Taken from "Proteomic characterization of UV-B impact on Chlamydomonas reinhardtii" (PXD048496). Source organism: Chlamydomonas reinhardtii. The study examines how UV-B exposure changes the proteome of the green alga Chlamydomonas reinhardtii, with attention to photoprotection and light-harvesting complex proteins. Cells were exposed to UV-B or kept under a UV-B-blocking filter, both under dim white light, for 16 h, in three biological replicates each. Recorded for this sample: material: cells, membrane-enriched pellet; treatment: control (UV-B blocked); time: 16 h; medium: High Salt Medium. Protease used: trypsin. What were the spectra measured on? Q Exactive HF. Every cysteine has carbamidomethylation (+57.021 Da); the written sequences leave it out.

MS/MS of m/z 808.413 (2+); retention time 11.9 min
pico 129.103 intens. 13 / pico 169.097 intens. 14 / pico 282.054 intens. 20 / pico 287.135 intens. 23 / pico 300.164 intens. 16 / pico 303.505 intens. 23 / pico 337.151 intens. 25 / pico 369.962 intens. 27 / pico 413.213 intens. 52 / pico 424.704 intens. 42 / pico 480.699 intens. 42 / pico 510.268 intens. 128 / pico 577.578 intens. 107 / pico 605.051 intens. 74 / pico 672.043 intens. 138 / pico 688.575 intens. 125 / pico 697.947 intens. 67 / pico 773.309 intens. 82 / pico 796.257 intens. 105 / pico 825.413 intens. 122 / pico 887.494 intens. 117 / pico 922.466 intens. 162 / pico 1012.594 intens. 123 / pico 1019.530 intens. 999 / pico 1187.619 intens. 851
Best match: AATGQPAPPPPPGSSRQ - 0.90
Monoisotopic mass: 1614.8114 Da
Bond coverage: 4 of 16
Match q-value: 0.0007
From protein: Uncharacterized protein (CHLRE_03g203800v5, A8IXF2)
Protein positions: 108-124
Species: Chlamydomonas reinhardtii
Precursor neutral mass: 1614.811 Da
Peak annotations:
1019.530 y10
1187.619 y12
922.466 y9
510.268 y10 2+
825.413 y8
413.213 y8 2+
287.135 internal TGQ
169.097 internal PA